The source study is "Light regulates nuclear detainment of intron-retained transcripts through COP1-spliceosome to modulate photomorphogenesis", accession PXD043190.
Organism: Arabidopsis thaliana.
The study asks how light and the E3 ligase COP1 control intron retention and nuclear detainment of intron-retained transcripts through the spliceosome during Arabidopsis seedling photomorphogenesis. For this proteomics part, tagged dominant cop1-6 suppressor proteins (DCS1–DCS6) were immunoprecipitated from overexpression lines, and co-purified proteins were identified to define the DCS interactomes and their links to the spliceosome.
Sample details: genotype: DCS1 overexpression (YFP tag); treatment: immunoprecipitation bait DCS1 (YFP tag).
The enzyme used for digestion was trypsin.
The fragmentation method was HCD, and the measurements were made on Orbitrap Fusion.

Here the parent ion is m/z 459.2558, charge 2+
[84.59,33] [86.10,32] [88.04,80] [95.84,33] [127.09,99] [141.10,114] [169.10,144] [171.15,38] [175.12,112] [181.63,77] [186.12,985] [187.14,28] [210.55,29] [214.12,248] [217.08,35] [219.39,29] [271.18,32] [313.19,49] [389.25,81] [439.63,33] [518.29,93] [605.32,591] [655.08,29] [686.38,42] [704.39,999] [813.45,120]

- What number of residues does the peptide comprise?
  8 residues in total.

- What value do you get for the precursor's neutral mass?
  916.497 Da, which is the difference m/z − 1.00728 multiplied by 2.

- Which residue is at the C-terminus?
  Arginine, symbol R.

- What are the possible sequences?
  #1 NVVSETLR [99%]

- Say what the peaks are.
  * 86.10 = imm. L/I
* 175.12 = y1
* 186.12 = a2
* 214.12 = b2
* 217.08 = int(SE)
* 271.18 = y2-NH3
* 313.19 = b3
* 389.25 = y3
* 518.29 = y4
* 605.32 = y5
* 686.38 = y6-H2O
* 704.39 = y6

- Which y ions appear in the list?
  y1, y3, y4, y5 and y6.

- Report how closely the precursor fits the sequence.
  From the calculated m/z, 459.2562, an error of -0.8 ppm follows.